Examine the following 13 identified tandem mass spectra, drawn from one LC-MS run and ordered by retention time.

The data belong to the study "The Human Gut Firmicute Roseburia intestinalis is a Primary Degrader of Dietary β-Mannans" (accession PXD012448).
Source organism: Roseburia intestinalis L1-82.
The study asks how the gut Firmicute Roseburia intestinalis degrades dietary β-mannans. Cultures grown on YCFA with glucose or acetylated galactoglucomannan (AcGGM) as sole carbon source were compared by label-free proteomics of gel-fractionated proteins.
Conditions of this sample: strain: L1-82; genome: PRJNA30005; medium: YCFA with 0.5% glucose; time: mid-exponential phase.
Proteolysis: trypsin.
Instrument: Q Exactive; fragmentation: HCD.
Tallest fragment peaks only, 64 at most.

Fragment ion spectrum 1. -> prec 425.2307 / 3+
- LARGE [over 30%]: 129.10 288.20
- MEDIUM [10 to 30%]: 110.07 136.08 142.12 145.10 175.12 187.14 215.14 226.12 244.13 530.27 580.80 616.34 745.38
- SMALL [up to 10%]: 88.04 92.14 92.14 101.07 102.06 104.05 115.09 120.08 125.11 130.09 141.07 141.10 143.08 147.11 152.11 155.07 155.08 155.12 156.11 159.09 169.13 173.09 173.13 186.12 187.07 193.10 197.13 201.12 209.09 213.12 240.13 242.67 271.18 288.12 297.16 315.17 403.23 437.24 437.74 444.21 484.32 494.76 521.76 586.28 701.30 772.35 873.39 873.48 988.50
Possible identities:
1. LTADKENVDIR (prob. 0.99)
Backbone bonds with an ion: 9 of 10
Order not shown by the fragments: N7-V8
Fragment annotation:
88.04	Imm-D
102.06	Imm-E
145.10	int TA-CO
155.08	int TA-H2O
173.09	int TA
175.12	y1
187.07	int AD
187.14	a2
197.13	b2-H2O
215.14	b2
244.13	int DK
271.18	y2-NH3
288.12	int TAD
288.20	y2
315.17	int ADK
403.23	y3
437.24	y7++
444.21	int ADKE
494.76	y8++
521.76	y9-NH3++
530.27	y9++
580.80	y10++
616.34	y5
745.38	y6
873.48	y7
988.50	y8

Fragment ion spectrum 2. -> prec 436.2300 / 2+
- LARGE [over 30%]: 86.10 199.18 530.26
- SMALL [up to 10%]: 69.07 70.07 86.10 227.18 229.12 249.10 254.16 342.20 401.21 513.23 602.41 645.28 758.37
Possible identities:
1. IIDPREE (prob. 0.98)
Backbone bonds with an ion: 3 of 6
Order not shown by the fragments: P4-E7
Fragment annotation:
70.07	Imm-P
86.10	Imm-L/I
199.18	a2
227.18	b2
229.12	int ID
254.16	int PR
342.20	b3
513.23	y4-NH3
530.26	y4
645.28	y5
758.37	y6

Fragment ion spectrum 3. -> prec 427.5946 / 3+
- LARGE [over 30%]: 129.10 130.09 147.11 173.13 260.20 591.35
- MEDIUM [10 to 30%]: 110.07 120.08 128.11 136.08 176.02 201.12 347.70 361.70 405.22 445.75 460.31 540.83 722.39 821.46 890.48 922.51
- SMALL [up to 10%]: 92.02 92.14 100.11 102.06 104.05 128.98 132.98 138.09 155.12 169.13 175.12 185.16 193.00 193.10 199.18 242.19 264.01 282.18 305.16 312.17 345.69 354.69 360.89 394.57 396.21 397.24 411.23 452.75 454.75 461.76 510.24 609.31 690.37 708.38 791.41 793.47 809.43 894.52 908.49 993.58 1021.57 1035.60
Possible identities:
1. VTHRDLVSILK (prob. 0.99)
Backbone bonds with an ion: 8 of 10
Order not shown by the fragments: H3-D5
Fragment annotation:
110.07	Imm-H
129.10	y1-H2O
130.09	y1-NH3
147.11	y1
173.13	a2
201.12	b2
242.19	y2-H2O
260.20	y2
305.16	b5++
360.89	y9+++
361.70	b6++
394.57	y10+++
411.23	b7++
445.75	b8-H2O++
454.75	b8++
460.31	y4
510.24	int THRD
540.83	y9++
591.35	y10++
609.31	b5
722.39	b6
793.47	a7
821.46	b7
890.48	b8-H2O
908.49	b8
993.58	a9
1021.57	b9

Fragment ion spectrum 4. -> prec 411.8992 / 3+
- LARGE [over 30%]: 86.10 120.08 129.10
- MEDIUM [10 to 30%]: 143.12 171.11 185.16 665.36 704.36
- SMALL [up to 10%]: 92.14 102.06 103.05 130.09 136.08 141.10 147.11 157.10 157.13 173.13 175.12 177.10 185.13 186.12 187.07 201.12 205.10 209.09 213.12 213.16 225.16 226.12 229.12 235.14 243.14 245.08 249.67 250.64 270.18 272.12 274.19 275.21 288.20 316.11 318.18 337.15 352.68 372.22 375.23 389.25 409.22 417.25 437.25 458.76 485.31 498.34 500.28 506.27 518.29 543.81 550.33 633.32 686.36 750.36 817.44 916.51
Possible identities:
1. FGIVIADENKK (prob. 0.99)
Backbone bonds with an ion: 10 of 10
Order not shown by the fragments: none
Fragment annotation:
86.10	Imm-L/I
102.06	Imm-E
120.08	Imm-F
129.10	y1-H2O
130.09	y1-NH3
143.12	int GI-CO
147.11	y1
157.13	int IA-CO
171.11	int GI
177.10	a2
185.13	int IA
185.16	int IV-CO
187.07	int AD
205.10	b2
213.16	int IV
243.14	int NK
245.08	int DE
250.64	y4-H2O++
270.18	int GIV
275.21	y2
316.11	int ADE
318.18	b3
352.68	y6++
372.22	y3-NH3
389.25	y3
409.22	y7++
417.25	b4
458.76	y8++
500.28	y4-H2O
518.29	y4
543.81	y10++
633.32	y5
704.36	y6
817.44	y7
916.51	y8
Likely co-fragmented peptide: GVDIYVR, charge 2, m/z 411.23; its peaks: b2 157.10, y1 175.12, b3 272.12, y2 274.19, y3 437.25, y4 550.33, y5 665.36

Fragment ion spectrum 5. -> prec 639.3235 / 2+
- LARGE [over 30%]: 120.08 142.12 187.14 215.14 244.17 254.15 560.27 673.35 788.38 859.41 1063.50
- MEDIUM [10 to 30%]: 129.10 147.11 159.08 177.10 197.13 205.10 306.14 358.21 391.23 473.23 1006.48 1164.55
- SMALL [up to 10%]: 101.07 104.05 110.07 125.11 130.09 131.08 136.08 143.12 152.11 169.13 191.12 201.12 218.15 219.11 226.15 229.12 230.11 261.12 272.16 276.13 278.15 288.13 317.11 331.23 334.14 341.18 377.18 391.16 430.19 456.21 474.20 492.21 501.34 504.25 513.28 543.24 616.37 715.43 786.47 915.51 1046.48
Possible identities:
1. ITGFADLSDNPK (prob. 0.99)
Backbone bonds with an ion: 11 of 11
Order not shown by the fragments: none
Fragment annotation:
120.08	Imm-F
129.10	y1-H2O
130.09	y1-NH3
131.08	int TG-CO
147.11	y1
159.08	int TG
177.10	int GF-CO
187.14	a2
191.12	int FA-CO
197.13	b2-H2O
201.12	int LS
205.10	int GF
215.14	b2
219.11	int FA
226.15	y2-H2O
229.12	int DL
244.17	y2
254.15	b3-H2O
272.16	b3
276.13	int GFA
288.13	int TGF-H2O
306.14	int TGF
317.11	int SDN
334.14	int FAD
341.18	y3-NH3
358.21	y3
377.18	int TGFA
391.16	int GFAD
430.19	int LSDN
456.21	y4-NH3
473.23	y4
543.24	y5-NH3
560.27	y5
673.35	y6
788.38	y7
859.41	y8
1006.48	y9
1046.48	y10-NH3
1063.50	y10
1164.55	y11
Likely co-fragmented peptide: MTQEAVDGILAK, charge 2, m/z 638.33; its peaks: y2 218.15, y3 331.23, y5 501.34, y6 616.37, y7 715.43, y8 786.47, y9 915.51

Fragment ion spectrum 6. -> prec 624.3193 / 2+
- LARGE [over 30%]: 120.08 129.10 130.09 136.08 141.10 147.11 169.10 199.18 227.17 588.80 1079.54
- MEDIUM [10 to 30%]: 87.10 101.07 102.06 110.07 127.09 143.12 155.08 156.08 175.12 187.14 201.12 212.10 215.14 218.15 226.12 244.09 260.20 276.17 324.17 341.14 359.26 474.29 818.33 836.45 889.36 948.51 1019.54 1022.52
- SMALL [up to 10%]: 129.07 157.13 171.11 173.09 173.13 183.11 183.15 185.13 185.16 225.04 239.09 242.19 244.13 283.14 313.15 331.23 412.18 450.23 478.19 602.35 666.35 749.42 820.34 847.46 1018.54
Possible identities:
1. APGGESFQDVLK (prob. 0.99)
Backbone bonds with an ion: 11 of 11
Order not shown by the fragments: none
Fragment annotation:
101.07	Imm-Q
102.06	Imm-E
120.08	Imm-F
127.09	int PG-CO
129.10	y1-H2O
130.09	y1-NH3
141.10	a2
147.11	y1
155.08	int PG
169.10	b2
212.10	int PGG
226.12	b3
242.19	y2-H2O
244.09	int QD
260.20	y2
283.14	b4
341.14	int PGGE
359.26	y3
412.18	b5
474.29	y4
478.19	int SFQD
588.80	y11++
602.35	y5
749.42	y6
836.45	y7
889.36	b9
1022.52	y9
1079.54	y10

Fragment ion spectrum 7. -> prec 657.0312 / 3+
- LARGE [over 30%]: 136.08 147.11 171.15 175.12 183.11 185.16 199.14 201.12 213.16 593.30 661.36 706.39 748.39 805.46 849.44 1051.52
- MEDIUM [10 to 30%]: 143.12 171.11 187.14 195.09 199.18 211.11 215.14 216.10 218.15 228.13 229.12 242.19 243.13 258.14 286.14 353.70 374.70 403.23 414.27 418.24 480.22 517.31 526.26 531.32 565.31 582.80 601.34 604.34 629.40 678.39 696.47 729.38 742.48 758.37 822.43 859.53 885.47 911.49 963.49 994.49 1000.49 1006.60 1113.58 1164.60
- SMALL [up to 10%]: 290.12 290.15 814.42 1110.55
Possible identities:
1. VLIKLEYFNTSGSVKDR (prob. 0.99)
Backbone bonds with an ion: 13 of 16
Order not shown by the fragments: V1-L2, I3-K4, L5-E6
Fragment annotation:
136.08	Imm-Y
175.12	y1
185.16	a2
213.16	b2
290.15	y2
374.70	y7++
418.24	y3
517.31	y4
604.34	y5
661.36	y6
696.47	b6
748.39	y7
758.37	y13++
849.44	y8
859.53	b7
963.49	y9
1006.60	b8
1110.55	y10

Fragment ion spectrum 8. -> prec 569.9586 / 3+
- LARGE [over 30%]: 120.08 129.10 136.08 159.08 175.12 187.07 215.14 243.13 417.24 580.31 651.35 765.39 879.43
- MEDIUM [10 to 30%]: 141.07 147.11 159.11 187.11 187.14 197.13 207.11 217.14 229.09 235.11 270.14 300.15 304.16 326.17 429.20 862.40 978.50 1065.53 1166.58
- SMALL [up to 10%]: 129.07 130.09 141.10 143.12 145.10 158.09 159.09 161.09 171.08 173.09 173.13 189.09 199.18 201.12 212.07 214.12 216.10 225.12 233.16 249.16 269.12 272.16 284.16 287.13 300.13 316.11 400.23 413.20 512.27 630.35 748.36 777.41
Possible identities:
1. GEIEITSVNNAYLER (prob. 0.99)
Backbone bonds with an ion: 13 of 14
Order not shown by the fragments: G1-E2
Fragment annotation:
136.08	Imm-Y
158.09	y1-NH3
159.08	a2
159.11	int SV-CO
161.09	int TS-CO
171.08	int TS-H2O
175.12	y1
187.07	b2
187.11	int SV
187.14	int IT-CO
189.09	int TS
197.13	int IT-H2O
207.11	int AY-CO
214.12	int VN
215.14	int IT
225.12	int EI-H2O
229.09	int NN
235.11	int AY
243.13	int EI
272.16	a3
287.13	y2-NH3
300.13	int NNA
300.15	b3
304.16	y2
417.24	y3
429.20	b4
580.31	y4
651.35	y5
748.36	y6-NH3
765.39	y6
862.40	y7-NH3
879.43	y7
978.50	y8
1065.53	y9
1166.58	y10

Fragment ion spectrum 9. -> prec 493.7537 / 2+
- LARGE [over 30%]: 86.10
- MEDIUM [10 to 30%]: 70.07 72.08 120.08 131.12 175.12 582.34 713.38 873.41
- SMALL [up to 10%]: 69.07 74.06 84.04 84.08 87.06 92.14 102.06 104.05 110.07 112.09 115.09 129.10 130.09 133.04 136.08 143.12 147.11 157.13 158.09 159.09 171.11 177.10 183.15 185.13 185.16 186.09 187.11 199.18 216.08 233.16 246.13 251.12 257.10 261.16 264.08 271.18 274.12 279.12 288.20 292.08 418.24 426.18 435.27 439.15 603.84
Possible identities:
1. IC[Carbamidomethyl]MFFLR (prob. 0.99)
Backbone bonds with an ion: 6 of 6
Order not shown by the fragments: none
Fragment annotation:
86.10	Imm-L/I
104.05	Imm-M
112.09	Imm-R-NH3
120.08	Imm-F
133.04	Imm-C(cam)
158.09	y1-NH3
175.12	y1
233.16	int FL-CO
246.13	a2
251.12	int MF-CO
261.16	int FL
264.08	int C[Carbamidomethyl]M-CO
271.18	y2-NH3
274.12	b2
279.12	int MF
288.20	y2
292.08	int C[Carbamidomethyl]M
418.24	y3-NH3
426.18	int MFF
435.27	y3
439.15	int C[Carbamidomethyl]MF
582.34	y4
713.38	y5
873.41	y6

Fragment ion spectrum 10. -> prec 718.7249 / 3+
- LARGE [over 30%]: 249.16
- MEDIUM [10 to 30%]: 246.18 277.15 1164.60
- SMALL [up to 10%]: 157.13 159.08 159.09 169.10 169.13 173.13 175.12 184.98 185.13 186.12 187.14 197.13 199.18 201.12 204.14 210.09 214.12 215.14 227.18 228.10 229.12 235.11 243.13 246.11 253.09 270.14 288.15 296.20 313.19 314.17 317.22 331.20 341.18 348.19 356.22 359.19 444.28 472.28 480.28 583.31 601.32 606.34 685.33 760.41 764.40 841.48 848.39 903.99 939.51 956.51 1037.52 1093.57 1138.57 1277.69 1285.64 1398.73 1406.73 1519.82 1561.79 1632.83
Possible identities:
1. YIASSLLEIAHDTFIYAVK (prob. 0.99)
Backbone bonds with an ion: 13 of 18
Order not shown by the fragments: Y1-I2, S4-L6, T13-F14, V18-K19
Fragment annotation:
157.13	int IA-CO
159.08	int AS
173.13	int SL-CO
185.13	int IA
199.18	int LL-CO
201.12	int SL
215.14	int LE-CO
227.18	int LL
228.10	int ASS-H2O
235.11	int YA
243.13	int LE
246.11	int ASS
246.18	y2
249.16	a2
253.09	int HD
270.14	int SSL-H2O
277.15	b2
288.15	int SSL
314.17	int EIA
317.22	y3
348.19	b3
356.22	int LLE
359.19	int IASS
480.28	y4
760.41	y13++
841.48	y7
903.99	y16++
939.51	y17++
956.51	y8
1093.57	y9
1164.60	y10
1277.69	y11
1406.73	y12
1519.82	y13
1561.79	b14

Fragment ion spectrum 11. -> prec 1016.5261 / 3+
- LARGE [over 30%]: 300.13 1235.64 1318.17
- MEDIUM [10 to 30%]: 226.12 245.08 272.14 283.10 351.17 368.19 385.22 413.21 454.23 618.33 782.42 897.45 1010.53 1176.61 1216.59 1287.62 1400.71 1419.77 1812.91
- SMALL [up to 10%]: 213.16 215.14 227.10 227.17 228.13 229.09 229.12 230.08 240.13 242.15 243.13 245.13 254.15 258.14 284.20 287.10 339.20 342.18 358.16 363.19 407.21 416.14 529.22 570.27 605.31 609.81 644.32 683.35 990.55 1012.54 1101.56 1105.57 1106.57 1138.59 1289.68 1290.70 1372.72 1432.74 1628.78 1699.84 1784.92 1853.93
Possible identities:
1. ANNIPFTEVERLEDAIPQLDVLYMTR (prob. 0.90)
Backbone bonds with an ion: 12 of 25
Order not shown by the fragments: A1-N3, P5-D14, M24-R26
Fragment annotation:
213.16	int VL
215.14	int LE-CO
226.12	int PQ
228.13	int NI
229.09	int NN
229.12	int EV
242.15	int QL
243.13	int LE
245.08	int ED
245.13	int PF
272.14	a3
283.10	b3-NH3
300.13	b3
339.20	int IPQ
342.18	y5++
358.16	int EVE
385.22	a4
407.21	y3
413.21	b4
454.23	int PQLD
570.27	y4
609.81	y10-NH3++
618.33	y10++
683.35	y5
782.42	y6
897.45	y7
1010.53	y8
1138.59	y9
1235.64	y10
1318.17	y22++
1419.77	y12
1628.78	b14
1699.84	b15
1784.92	a16
1812.91	b16

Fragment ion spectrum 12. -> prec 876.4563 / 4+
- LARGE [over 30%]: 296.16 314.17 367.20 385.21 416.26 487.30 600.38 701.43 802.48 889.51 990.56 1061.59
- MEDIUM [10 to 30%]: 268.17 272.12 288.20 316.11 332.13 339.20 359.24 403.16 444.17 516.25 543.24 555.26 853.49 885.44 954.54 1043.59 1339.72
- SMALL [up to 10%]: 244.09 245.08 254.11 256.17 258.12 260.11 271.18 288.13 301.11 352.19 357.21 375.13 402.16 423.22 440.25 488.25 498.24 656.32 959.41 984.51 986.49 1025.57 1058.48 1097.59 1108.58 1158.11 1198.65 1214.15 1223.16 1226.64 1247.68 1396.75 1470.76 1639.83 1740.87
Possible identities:
1. EALAMGADEAVLVTDRVLGGADTWATSTTIAGALR (prob. 0.90)
Backbone bonds with an ion: 16 of 34
Order not shown by the fragments: E1-L3, G6-A10, L12-T23, L34-R35
Fragment annotation:
244.09	int GAD
245.08	int DE
256.17	int ALA
258.12	int WA
260.11	int AMG
271.18	y2-NH3
288.13	int TW
288.20	y2
296.16	b3-H2O
301.11	int GGAD
314.17	b3
316.11	int ADE
357.21	a4
359.24	y3
367.20	b4-H2O
375.13	int MGAD
385.21	b4
416.26	y4
487.30	y5
488.25	a5
498.24	b5-H2O
516.25	b5
555.26	b6-H2O
600.38	y6
701.43	y7
802.48	y8
889.51	y9
959.41	b10
990.56	y10
1043.59	y11-H2O
1058.48	b11
1061.59	y11
1158.11	y23-NH3++
1214.15	y24-H2O++
1223.16	y24++
1247.68	y12

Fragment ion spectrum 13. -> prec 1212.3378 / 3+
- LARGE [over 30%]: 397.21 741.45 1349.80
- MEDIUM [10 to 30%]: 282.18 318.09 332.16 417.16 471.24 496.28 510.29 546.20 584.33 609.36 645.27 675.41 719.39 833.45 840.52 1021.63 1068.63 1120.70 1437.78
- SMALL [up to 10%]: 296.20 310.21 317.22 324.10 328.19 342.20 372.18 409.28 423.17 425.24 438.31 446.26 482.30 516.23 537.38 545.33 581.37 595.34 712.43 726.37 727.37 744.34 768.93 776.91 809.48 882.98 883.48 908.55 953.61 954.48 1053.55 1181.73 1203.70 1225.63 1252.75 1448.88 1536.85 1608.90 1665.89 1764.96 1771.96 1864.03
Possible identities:
1. LVEELKPLVVSDDVEVVYC[Carbamidomethyl]VPAIDIVPVVEAVK (prob. 0.99)
Backbone bonds with an ion: 23 of 32
Order not shown by the fragments: L1-E3, L8-V9, S11-D13, A22-I23, P27-V28, A31-K33
Fragment annotation:
282.18	int PAI
296.20	int VPV
310.21	int PLV
317.22	y3
318.09	int SDD
324.10	int YC[Carbamidomethyl]
328.19	int VEV
342.20	b3
372.18	int EEL
397.21	int PAID
409.28	int PLVV
417.16	int VSDD
423.17	int VYC[Carbamidomethyl]
425.24	int DIVP
438.31	int KPLV
446.26	y4
471.24	b4
496.28	int PVVEA
510.29	int PAIDI
545.33	y5
584.33	b5
595.34	int PVVEAV
609.36	int PAIDIV
675.41	y13++
712.43	b6
719.39	b13++
741.45	y7
768.93	b14++
809.48	b7
833.45	b15++
840.52	y8
882.98	b16++
883.48	b16++ 13C
953.61	y9
1021.63	b9
1068.63	y10
1120.70	b10
1252.75	y12
1349.80	y13
1437.78	b13
1448.88	y14
1536.85	b14
1608.90	y15
1665.89	b15
1764.96	b16
1771.96	y16
1864.03	b17